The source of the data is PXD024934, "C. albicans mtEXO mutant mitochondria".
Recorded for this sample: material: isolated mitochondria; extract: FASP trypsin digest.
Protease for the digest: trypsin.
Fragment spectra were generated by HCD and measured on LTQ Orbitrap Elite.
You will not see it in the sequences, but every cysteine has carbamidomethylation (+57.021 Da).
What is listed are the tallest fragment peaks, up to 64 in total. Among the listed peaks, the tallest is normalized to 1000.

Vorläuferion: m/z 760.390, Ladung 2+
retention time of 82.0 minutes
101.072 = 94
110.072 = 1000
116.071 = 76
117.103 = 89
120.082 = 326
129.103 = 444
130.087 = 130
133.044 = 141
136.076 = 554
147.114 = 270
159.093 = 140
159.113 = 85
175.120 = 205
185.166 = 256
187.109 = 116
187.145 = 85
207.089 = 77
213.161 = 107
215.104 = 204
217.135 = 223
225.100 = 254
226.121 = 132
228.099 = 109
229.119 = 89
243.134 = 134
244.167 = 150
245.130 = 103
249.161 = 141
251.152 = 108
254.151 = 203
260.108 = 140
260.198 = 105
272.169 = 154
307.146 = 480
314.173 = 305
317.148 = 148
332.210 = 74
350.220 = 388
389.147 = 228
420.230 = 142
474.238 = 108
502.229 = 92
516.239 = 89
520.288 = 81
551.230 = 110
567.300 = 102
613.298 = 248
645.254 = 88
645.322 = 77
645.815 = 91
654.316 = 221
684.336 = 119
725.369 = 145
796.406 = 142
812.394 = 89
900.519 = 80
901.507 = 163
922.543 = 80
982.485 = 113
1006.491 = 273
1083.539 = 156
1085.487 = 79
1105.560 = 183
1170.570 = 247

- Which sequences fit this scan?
  VIHSTWAGTFLCK - 0.99

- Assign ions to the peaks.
  imm H = 110.072, imm F = 120.082, y1-H2O = 129.103, y1-NH3 = 130.087, imm C(cam) = 133.044, y1 = 147.114, imm W = 159.093, a2 = 185.166, b2 = 213.161, y2 = 307.146, b3-H2O = 332.210, b3 = 350.220, y3 = 420.230, b5-H2O = 520.288, y4 = 567.300, y11++ = 654.316, y6 = 725.369, y7 = 796.406, y8 = 982.485, y9 = 1083.539, y10 = 1170.570

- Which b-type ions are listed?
  b2 and b3.